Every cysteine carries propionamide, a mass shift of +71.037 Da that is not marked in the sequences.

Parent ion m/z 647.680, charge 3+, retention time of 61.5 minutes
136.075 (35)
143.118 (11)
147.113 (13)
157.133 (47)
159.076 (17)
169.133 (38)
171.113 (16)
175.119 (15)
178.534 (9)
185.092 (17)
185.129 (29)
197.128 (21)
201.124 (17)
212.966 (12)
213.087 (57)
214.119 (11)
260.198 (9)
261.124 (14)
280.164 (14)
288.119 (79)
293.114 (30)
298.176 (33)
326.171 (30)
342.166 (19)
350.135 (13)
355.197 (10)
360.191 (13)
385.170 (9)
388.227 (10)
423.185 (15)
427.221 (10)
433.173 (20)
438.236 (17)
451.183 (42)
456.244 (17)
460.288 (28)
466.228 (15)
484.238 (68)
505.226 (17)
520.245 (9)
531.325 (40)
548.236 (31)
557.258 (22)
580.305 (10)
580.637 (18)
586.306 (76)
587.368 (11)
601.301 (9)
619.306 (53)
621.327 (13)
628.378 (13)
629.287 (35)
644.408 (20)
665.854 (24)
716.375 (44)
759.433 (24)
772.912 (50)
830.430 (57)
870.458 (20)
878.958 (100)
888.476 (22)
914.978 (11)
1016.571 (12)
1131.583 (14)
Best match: IAPDLTAQDKEDIASVVR
Conf.: confident
Lower-ranked matches: none in contention
PTMs: none; Molecular formula: C83H141N23O30; Explained intensity: 40%; Cleavages seen: 12 of 17; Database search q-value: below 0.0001; Measured neutral mass: 1940.018 Da; Order not shown by the fragments: I1-A2, A7-D9, S15-V17
Fragment assignments: 157.133 a2, 175.119 y1, 185.129 b2, 326.171 int. PDL, 427.221 int. PDLT, 460.288 y4, 531.325 y5, 586.306 y16+++, 621.327 y11-H2O++, 644.408 y6, 665.854 y12++, 716.375 y13++, 759.433 y7, 772.912 y14++, 830.430 y15++, 870.458 y8-H2O, 878.958 y16++, 888.476 y8, 1016.571 y9

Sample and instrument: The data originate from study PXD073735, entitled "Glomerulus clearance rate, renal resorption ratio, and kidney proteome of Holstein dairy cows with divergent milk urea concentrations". Organism: Bos taurus. The sample: strain: German Holstein; material: kidney cortex and medulla; medium: total mixed ration, 15% crude protein. The proteins underwent trypsin digestion. Source instrument: Q Exactive HF.